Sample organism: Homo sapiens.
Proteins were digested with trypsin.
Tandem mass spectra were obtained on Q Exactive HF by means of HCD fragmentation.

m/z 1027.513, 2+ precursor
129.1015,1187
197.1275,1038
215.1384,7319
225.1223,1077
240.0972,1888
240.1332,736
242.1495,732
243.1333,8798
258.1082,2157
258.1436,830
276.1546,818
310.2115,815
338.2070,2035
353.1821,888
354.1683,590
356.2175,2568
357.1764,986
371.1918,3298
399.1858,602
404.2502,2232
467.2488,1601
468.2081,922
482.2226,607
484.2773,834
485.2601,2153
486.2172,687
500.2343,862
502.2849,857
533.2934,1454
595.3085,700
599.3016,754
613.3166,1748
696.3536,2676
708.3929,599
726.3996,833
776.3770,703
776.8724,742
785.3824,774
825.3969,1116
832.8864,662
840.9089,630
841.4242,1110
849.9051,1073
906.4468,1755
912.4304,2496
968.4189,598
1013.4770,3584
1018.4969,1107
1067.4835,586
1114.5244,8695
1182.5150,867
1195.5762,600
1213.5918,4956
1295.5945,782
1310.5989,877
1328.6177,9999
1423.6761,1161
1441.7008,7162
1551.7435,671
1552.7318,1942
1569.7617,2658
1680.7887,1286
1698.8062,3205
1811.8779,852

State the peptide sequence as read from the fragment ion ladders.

Precursor neutral mass is 2053.011 Da (m/z 1027.513, charge state 2+).

From the C-terminus, the y series, with water plus one proton (19.018) as its origin:
y2 276.1546: +257.1368 = a gap consistent with E + K, or R + T
y3 404.2502: +128.0956 = K
y4 533.2934: +129.0432 = E
y5 696.3536: +163.0602 = Y
y6 825.3969: +129.0433 = E
y7 912.4304: +87.0335 = S
y8 1013.4770: +101.0466 = T
y9 1114.5244: +101.0474 = T
y10 1213.5918: +99.0674 = V
y11 1328.6177: +115.0259 = D
y12 1441.7008: +113.0831 = L/I
y13 1569.7617: +128.0609 = Q
y14 1698.8062: +129.0445 = E
y15 1811.8779: +113.0717 = L/I
Whole peptide (MH+) minus the last y ion: 242.14 = a gap consistent with E + L/I, or K + N

Starting from a proton (1.007), the b series reads from the N-terminus:
b2 243.1333: +242.1260 = a gap consistent with E + L/I, or K + N
b3 356.2175: +113.0842 = L/I
b4 485.2601: +129.0426 = E
b5 613.3166: +128.0565 = Q
b6 726.3996: +113.0830 = L/I
b7 841.4242: +115.0246 = D

Partial sequence: <242.1260>LEQLDVTTSEYEK<257.1368>. Read L as L or I.

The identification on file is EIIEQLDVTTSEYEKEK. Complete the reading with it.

242.1260 = EI (calculated 242.127)
257.1368 = EK (calculated 257.138)
The peptide's calculated mass is 2053.010 Da.

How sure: 99%
Annotated peaks: {"y1-H2O": 129.10, "a2": 215.14, "b2-H2O": 225.12, "internal-EQ-H2O": 240.10, "internal-QL": 242.15, "b2": 243.13, "internal-EQ": 258.11, "y2-H2O": 258.14, "y2": 276.15, "b3-H2O": 338.21, "internal-IEQ-H2O": 353.18, "b3": 356.22, "internal-QLD": 357.18, "internal-IEQ": 371.19, "y3": 404.25, "b4-H2O": 467.25, "internal-IIEQ": 484.28, "b4": 485.26, "internal-EQLD": 486.22, "y4": 533.29, "b5-H2O": 595.31, "b5": 613.32, "y5": 696.35, "b6-H2O": 708.39, "b6": 726.40, "y13-H2O 2+": 776.38, "y13-NH3 2+": 776.87, "y13 2+": 785.38, "y6": 825.40, "b7": 841.42, "y14 2+": 849.91, "y15 2+": 906.45, "y7": 912.43, "y8": 1013.48, "p-H2O 2+": 1018.50, "y9": 1114.52, "y10-H2O": 1195.58, "y10": 1213.59, "y11-H2O": 1310.60, "y11": 1328.62, "y12": 1441.70, "y13-H2O": 1551.74, "y13-NH3": 1552.73, "y13": 1569.76, "y14-H2O": 1680.79, "y14": 1698.81, "y15": 1811.88}